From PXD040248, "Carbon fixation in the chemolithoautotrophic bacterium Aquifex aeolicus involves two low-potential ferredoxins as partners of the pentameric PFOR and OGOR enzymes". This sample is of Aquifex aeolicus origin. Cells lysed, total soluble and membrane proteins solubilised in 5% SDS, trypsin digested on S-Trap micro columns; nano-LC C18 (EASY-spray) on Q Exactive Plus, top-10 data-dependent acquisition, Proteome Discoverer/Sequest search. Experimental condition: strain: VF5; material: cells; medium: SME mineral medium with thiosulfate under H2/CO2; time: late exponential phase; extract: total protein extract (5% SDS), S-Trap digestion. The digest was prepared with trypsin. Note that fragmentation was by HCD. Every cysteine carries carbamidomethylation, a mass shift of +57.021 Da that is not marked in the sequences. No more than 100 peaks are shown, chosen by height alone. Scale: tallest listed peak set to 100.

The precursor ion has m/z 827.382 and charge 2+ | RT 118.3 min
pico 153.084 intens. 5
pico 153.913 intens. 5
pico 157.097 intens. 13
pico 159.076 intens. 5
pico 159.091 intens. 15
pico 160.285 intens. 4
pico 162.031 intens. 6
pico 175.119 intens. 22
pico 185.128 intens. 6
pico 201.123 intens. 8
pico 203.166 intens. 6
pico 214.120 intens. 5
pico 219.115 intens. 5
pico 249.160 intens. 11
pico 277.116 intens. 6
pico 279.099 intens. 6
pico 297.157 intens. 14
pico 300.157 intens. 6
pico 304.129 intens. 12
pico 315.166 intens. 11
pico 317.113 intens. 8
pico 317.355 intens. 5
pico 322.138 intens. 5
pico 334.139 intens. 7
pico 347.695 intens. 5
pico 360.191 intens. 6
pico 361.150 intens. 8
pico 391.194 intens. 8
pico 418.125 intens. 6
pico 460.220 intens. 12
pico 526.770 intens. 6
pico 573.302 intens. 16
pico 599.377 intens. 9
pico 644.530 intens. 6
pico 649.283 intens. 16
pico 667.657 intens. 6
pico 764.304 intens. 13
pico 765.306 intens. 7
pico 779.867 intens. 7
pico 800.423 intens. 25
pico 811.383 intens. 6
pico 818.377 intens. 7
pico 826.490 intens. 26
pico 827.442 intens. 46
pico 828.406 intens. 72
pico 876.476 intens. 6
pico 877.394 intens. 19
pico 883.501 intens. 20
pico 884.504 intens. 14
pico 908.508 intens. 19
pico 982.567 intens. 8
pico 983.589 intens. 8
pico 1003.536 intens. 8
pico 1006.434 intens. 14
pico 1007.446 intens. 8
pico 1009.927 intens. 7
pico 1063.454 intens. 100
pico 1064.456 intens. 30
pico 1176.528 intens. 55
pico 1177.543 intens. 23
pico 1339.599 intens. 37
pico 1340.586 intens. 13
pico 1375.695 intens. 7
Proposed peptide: GVGTYLGELDEETDR - very high, 99%
Mods: none
Formula: C69H108N18O29
Share of listed intensity explained: 48%
Protein match: NADP-dependent oxidoreductase domain-containing protein (aq_323, O66660)
Neutral mass: 1652.749 Da
Termini: one end was not made by the enzyme
Peak labels: 1063.454 y(9); 1176.528 y(10); 1339.599 y(11); 1064.456 y(9)+i; 175.119 y(1); 877.394 y(7); 649.283 y(5); 573.302 b(6)-18; 297.157 b(4)-18; 1006.434 y(8); 157.097 b(2); 764.304 y(6); 460.220 b(5)-18; 304.129 internal GTY-18; 315.166 b(4); 1007.446 y(8)+i; 391.194 y(3); 818.377 precursor-18^2; 765.306 y(6)+i; 300.157 internal LGE; 159.076 internal GT; 322.138 internal GTY; 214.120 b(3)